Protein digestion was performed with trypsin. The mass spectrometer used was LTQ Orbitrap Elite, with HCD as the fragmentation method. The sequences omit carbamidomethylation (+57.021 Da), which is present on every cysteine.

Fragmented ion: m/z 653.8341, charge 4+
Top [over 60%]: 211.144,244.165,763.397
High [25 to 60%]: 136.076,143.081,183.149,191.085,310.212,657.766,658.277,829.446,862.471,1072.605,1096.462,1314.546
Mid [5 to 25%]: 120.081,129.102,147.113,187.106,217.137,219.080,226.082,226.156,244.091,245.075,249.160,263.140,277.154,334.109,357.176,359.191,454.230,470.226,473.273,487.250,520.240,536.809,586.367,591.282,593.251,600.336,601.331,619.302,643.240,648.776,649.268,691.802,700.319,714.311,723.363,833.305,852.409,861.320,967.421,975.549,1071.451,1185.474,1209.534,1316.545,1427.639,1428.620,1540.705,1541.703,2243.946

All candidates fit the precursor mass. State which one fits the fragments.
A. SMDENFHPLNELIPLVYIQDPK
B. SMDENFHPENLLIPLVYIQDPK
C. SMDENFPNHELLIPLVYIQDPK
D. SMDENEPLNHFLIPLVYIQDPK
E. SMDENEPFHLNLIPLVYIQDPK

A
How many b and y ions does each candidate match? 20 for A, 18 for B, 17 for C, 17 for D and 17 for E.

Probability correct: 99%
Assignments: 120.081 Imm-F, 129.102 y(1)-H2O+, 136.076 Imm-Y, 147.113 y(1)+, 183.149 int. PL-CO, 191.085 a(2)+, 211.144 int. PL, 219.080 b(2)+, 226.082 int. EN-H2O, 226.156 y(2)-H2O+, 244.091 int. EN, 244.165 y(2)+, 245.075 int. DE, 249.160 int. YI-CO, 263.140 int. VY, 277.154 int. YI, 310.212 int. PLV, 334.109 b(3)+, 357.176 int. LNE, 359.191 y(3)+, 454.230 int. PLNE, 470.226 y(4)-NH3+, 473.273 int. PLVY, 487.250 y(4)+, 520.240 int. YIQD, 536.809 y(9)++, 593.251 b(10)++, 600.336 y(5)+, 648.776 b(11)-H2O++, 649.268 b(11)-NH3++, 657.766 b(11)++, 714.311 b(12)++, 763.397 y(6)+, 861.320 b(7)+, 862.471 y(7)+, 975.549 y(8)+, 1071.451 b(9)+, 1072.605 y(9)+, 1314.546 b(11)+, 1427.639 b(12)+, 1540.705 b(13)+, 1541.703 b(13)+ M+1